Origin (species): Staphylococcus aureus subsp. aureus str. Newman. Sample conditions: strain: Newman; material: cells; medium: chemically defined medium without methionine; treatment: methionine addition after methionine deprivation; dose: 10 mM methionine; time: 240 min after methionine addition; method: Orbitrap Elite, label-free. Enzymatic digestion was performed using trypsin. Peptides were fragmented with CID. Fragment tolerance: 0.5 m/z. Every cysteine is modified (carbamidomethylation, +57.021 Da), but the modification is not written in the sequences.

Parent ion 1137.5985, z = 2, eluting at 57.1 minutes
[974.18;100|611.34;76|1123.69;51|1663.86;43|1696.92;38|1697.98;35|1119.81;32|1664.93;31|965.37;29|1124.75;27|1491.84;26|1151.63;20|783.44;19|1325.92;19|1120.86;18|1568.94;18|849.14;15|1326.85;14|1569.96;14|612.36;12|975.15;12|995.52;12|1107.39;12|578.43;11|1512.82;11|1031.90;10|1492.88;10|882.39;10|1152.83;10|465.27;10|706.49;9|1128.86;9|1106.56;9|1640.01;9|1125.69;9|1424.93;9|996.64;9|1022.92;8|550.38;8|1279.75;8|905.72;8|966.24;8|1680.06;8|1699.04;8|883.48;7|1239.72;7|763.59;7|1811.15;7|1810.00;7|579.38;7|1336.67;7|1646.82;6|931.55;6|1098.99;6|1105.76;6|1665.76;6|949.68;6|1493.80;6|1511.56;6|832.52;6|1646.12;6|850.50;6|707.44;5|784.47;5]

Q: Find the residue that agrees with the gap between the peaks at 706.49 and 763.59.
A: Gap 57.10: glycine (G), residue mass 57.02.

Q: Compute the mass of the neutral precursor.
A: From (m/z − 1.00728) × 2 we get 2273.182 Da.

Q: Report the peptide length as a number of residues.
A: Number of residues: 22.

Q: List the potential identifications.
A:
- VIDHIGAGSVSDKLVGDHEAVR, almost certain

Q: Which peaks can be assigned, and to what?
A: y5 (611.34) | y7 +GD (783.44) | y8 +V (882.39) | y9 +L (995.52) | y10 +K (1123.69) | y12 +SD (1325.92) | y13 +V (1424.93) | y15 +GS (1568.94) | y16 +A (1640.01) | y17 +G (1696.92) | y17^2 (849.14) | y18 +I (1810.00) | y18^2 (905.72) | y19^2 +H (974.18) | y20^2 +D (1031.90) | b4 (465.27) | b5 +I (578.43) | b7 +GA (706.49) | b8 +G (763.59) | b9 +S (850.50) | b10 +V (949.68) | b12 +SD (1151.63) | b13 +K (1279.75) | b15 +LV (1491.84) | b17 +GD (1663.86) | y10-H2O (1105.76) | y10-NH3 (1106.56) | b9-H2O (832.52) | b10-H2O (931.55) | b17-NH3 (1646.82) | a5 (550.38) | parent-H2O^2 (1128.86) | y5 M+1 (612.36) | b7 M+1 (707.44) | y7 M+1 (784.47) | y8 M+1 (883.48) | y9 M+1 (996.64) | y10 M+1 (1124.75) | b12 M+1 (1152.83) | y12 M+1 (1326.85) | b15 M+1 (1492.88) | y15 M+1 (1569.96) | b17 M+1 (1664.93) | y17 M+1 (1697.98) | y18 M+1 (1811.15)

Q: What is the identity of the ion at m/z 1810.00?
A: Peak at m/z 1810.00, assigned y18: the last 18 residues (IGAGSVSDKLVGDHEAVR), charge 1+.

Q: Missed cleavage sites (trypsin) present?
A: The count is 1, after K13.

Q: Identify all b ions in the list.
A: b4, b5, b7, b8, b9, b10, b12, b13, b15 and b17.